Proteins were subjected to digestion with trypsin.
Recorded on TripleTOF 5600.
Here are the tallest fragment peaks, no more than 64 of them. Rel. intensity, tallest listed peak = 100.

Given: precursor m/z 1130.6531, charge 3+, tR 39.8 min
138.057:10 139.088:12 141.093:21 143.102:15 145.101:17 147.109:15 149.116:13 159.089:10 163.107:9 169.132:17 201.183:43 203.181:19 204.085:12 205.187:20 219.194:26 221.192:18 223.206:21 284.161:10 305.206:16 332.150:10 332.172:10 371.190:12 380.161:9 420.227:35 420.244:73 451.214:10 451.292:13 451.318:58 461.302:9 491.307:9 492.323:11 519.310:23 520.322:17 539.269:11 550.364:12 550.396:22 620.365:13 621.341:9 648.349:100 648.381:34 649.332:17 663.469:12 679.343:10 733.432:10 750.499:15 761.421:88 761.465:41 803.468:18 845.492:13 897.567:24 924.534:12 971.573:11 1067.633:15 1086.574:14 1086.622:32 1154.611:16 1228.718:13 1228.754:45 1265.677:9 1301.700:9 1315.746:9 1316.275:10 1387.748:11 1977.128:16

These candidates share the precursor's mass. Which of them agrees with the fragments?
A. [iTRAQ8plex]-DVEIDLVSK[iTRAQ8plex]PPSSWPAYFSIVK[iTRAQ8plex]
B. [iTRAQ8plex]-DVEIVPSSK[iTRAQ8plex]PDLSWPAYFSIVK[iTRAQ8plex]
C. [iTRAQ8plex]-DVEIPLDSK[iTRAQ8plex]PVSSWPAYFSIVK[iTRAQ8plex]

C, that is, [iTRAQ8plex]-DVEIPLDSK[iTRAQ8plex]PVSSWPAYFSIVK[iTRAQ8plex].

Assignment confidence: 99%
Marked peaks: 451.318 -> y1+, 550.396 -> y2+, 663.469 -> y3+, 750.499 -> y4+, 897.567 -> y5+, 1228.718 -> y8+, 420.244 -> b1+, 519.310 -> b2+, 648.349 -> b3+, 761.421 -> b4+, 971.573 -> b6+, 803.468 -> b9++, 491.307 -> a2+, 620.365 -> a3+, 284.161 -> PVS internal, 371.190 -> PVSS internal, 679.343 -> PAYFSI internal